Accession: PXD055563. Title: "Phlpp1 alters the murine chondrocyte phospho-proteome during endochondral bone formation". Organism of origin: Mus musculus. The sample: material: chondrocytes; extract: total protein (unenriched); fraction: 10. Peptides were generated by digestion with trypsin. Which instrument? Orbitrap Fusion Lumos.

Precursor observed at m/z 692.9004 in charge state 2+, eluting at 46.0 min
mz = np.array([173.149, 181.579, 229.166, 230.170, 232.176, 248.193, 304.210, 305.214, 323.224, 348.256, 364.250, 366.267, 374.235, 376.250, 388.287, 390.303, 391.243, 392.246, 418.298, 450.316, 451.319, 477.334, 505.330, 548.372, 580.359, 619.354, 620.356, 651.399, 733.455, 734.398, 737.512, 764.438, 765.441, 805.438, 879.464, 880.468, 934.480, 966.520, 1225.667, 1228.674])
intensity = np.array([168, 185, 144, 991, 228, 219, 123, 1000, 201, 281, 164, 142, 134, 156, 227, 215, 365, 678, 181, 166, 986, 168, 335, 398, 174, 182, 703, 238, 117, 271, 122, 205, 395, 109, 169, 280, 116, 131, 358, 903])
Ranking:
  [+304.2071]-SIN[+0.9840]NAEK[+304.2071] [firm]
Modified residues: a TMTpro tag on the N-terminus, deamidation on N3 and a TMTpro tag on K7; Precursor mass error: +0.5 ppm; Intensity explained: 46%; Backbone bonds with an ion: 6 of 6; Neutral mass: 1383.786 Da
Labelled peaks: 451.319 -> y1 | 580.359 -> y2 | 651.399 -> y3 | 765.441 -> y4 | 880.468 -> y5 | 392.246 -> b1 | 505.330 -> b2 | 620.356 -> b3 | 734.398 -> b4 | 805.438 -> b5 | 934.480 -> b6 | 364.250 -> a1 | 477.334 -> a2 | 305.214 -> intact tag